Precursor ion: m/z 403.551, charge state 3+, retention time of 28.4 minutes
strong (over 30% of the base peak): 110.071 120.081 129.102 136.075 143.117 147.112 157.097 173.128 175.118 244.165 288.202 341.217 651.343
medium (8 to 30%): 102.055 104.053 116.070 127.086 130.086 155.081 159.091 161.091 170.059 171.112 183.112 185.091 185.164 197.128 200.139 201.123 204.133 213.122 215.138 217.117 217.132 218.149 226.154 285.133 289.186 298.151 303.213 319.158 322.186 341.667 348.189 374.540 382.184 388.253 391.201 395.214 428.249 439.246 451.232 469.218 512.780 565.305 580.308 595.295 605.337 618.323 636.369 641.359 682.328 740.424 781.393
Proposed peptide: SPFHVNVSPPK, 99%
Explained intensity: 50%; Bond coverage: 10 of 10; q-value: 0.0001; Measured neutral mass: 1207.631 Da; Termini: one end was not made by the enzyme; Stretches of unproven order: none
Fragment assignments: [(110.071, "Imm-H"), (120.081, "Imm-F"), (129.102, "y1-18"), (130.086, "y1-17"), (147.112, "y1"), (157.097, "a2"), (171.112, "y3^2"), (185.091, "b2"), (226.154, "y2-18"), (244.165, "y2"), (285.133, "int(FH)"), (341.217, "y3"), (341.667, "b6^2"), (374.540, "y10^3"), (382.184, "int(PFH)"), (391.201, "b7^2"), (428.249, "y4"), (439.246, "y8^2"), (469.218, "b4"), (512.780, "y9^2"), (595.295, "int(PFHVN)"), (641.359, "y6"), (682.328, "b6"), (740.424, "y7"), (781.393, "b7")]

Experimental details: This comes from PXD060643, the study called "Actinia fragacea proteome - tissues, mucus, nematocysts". Species: Actinia fragacea. Proteins were digested with trypsin. Which instrument and fragmentation? Q Exactive HF and HCD.